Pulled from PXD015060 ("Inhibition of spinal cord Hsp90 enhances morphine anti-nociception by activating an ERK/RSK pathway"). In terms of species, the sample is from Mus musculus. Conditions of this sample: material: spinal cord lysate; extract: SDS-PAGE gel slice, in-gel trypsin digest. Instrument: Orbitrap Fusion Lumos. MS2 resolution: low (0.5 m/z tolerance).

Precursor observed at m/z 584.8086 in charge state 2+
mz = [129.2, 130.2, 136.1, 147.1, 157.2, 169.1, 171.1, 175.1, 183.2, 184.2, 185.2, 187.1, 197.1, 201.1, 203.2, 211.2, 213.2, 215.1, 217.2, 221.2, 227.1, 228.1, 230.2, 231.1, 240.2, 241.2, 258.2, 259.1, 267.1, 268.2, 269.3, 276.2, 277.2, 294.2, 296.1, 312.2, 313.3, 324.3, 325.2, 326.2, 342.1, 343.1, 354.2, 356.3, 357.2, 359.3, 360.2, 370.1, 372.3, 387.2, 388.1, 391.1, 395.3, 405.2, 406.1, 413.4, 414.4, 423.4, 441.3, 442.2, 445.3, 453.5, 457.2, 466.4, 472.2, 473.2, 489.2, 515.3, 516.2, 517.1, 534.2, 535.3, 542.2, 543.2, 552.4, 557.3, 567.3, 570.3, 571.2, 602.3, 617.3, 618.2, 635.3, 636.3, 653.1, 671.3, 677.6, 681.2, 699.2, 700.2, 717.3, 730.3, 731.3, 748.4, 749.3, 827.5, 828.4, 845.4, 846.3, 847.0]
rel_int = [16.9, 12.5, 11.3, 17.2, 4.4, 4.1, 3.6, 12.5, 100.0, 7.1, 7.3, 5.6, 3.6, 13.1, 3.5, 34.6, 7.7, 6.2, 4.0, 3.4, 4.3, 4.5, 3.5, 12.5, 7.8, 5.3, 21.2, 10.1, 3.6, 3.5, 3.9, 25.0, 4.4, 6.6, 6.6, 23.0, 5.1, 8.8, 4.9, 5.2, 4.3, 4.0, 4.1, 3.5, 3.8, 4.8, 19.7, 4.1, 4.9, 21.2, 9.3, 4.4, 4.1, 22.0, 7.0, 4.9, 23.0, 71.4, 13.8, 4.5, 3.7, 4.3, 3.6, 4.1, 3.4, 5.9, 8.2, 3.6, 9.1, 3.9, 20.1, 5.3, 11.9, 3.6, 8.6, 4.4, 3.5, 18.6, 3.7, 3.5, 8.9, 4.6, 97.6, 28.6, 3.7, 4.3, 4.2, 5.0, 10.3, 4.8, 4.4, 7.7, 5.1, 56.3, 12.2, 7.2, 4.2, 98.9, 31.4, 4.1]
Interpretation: (-nh3)-QVIPLTEEEK (very high)
Chemical formula: C52H85N11O19 | Calculated monoisotopic mass: 1167.6023 Da | Precursor error: +0.3 ppm | Organism: Mus musculus
What each peak is:
147.1 y1
276.2 y2
405.2 y3
534.2 y4
635.3 y5
748.4 y6
845.4 y7
423.4 y7++
211.2 b2
324.3 b3
129.2 y1-H2O
258.2 y2-H2O
387.2 y3-H2O
730.3 y6-H2O
827.5 y7-H2O
414.4 y7-H2O++
183.2 a2
296.1 a3
516.2 y4-H2O or b5-H2O
617.3 y5-H2O or b6-H2O
406.1 y3 M+1
535.3 y4 M+1
636.3 y5 M+1
749.3 y6 M+1
846.3 y7 M+1